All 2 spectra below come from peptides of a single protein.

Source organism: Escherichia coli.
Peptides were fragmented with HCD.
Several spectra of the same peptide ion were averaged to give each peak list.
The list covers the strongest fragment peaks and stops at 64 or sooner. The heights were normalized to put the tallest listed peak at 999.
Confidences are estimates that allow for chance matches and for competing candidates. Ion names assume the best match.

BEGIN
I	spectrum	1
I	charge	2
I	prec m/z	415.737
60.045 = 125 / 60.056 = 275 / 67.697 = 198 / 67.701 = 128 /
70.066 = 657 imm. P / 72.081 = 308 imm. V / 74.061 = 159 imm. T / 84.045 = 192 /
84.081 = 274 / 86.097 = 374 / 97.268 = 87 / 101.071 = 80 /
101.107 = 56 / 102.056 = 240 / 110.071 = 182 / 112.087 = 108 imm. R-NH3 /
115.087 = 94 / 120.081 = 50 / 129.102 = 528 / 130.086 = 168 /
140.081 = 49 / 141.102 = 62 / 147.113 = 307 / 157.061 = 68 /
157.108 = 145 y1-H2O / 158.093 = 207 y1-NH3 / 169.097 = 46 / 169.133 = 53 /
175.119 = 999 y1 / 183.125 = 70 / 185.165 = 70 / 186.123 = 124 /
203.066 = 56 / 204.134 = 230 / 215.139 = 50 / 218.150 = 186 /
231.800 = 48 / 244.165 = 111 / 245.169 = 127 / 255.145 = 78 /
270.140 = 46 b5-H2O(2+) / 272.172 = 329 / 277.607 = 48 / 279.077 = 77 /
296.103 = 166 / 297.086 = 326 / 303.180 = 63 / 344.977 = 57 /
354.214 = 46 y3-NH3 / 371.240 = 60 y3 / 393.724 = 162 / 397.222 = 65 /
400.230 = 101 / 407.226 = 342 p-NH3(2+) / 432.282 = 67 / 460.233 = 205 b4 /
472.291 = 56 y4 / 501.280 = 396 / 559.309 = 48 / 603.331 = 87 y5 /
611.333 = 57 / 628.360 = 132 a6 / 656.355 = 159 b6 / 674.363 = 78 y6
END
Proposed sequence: RAMTPVR
Chance of being right: 99%

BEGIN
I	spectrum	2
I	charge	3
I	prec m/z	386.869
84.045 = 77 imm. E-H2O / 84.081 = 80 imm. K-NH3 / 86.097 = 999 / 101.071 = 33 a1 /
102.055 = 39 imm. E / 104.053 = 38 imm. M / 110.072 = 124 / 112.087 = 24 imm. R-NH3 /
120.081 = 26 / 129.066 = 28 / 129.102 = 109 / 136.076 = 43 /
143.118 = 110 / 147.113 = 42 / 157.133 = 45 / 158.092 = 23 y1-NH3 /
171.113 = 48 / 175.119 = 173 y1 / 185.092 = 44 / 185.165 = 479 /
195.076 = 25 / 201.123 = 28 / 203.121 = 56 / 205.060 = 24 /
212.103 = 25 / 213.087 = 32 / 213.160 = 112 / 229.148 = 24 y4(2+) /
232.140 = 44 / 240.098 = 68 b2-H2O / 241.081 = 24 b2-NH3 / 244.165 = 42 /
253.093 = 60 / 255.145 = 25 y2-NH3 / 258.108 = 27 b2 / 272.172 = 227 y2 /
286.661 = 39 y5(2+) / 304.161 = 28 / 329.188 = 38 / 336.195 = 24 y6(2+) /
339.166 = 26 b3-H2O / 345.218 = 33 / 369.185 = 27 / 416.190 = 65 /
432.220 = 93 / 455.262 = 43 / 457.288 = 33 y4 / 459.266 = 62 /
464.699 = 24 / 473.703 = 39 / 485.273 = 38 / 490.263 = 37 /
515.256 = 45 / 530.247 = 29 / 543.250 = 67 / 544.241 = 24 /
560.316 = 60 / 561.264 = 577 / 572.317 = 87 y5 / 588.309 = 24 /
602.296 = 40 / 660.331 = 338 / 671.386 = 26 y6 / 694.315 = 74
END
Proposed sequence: QEVMVN[Deamidated]GKPR
Chance of being right: 99%

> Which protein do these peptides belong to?
ATP-binding protein Uup (uup, P43672).

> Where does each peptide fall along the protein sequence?
QEVMVNGKPR (409-418), RAMTPVR (433-439).

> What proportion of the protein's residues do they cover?
3% of the sequence (17 out of 635 residues).